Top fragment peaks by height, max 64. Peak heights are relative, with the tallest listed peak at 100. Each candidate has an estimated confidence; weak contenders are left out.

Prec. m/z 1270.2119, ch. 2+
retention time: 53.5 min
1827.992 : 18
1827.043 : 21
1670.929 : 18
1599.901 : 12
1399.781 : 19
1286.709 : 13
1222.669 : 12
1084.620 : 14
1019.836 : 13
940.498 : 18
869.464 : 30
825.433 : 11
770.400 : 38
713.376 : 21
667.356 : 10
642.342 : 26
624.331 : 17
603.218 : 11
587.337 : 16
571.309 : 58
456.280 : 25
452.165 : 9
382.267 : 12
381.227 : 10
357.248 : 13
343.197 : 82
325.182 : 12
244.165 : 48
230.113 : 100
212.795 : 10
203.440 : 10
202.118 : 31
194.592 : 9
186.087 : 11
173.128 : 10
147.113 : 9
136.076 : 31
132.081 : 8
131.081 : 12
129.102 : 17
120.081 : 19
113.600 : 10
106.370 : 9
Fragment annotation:
- y1 +K, 147.113
- y2 +P, 244.165
- y3 +I, 357.248
- y5 +TE, 587.337
- y10, 1084.620
- y12 +TT, 1286.709
- y13 +L, 1399.781
- y15 +SL, 1599.901
- y16 +A, 1670.929
- y18 +GV, 1827.043
- b2 +(cam)-TA, 230.113
- b3 +L, 343.197
- b4 +L, 456.280
- b5 +D, 571.309
- b6 +A, 642.342
- b7 +A, 713.376
- b8 +G, 770.400
- b9 +V, 869.464
- b10 +A, 940.498
- y1-H2O, 129.102
- b3-H2O, 325.182
- b6-H2O, 624.331
- a1, 131.081
- a2, 202.118
Plausible peptides:
  (cam)-TALLDAAGVASLLTTAEVVVTEIPK (leaning)
Measured neutral mass: 2538.409 Da

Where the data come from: Species sampled: Homo sapiens. Sample details: strain: HEK-293T; material: cell lysate; treatment: anti-Flag pull-down of Flag-S100A6; genotype: overexpression of Flag-S100A6; extract: anti-Flag immunoprecipitate, SDS-PAGE gel band. Enzymatic digestion was performed using trypsin. Fragmentation: HCD; instrument: Q Exactive.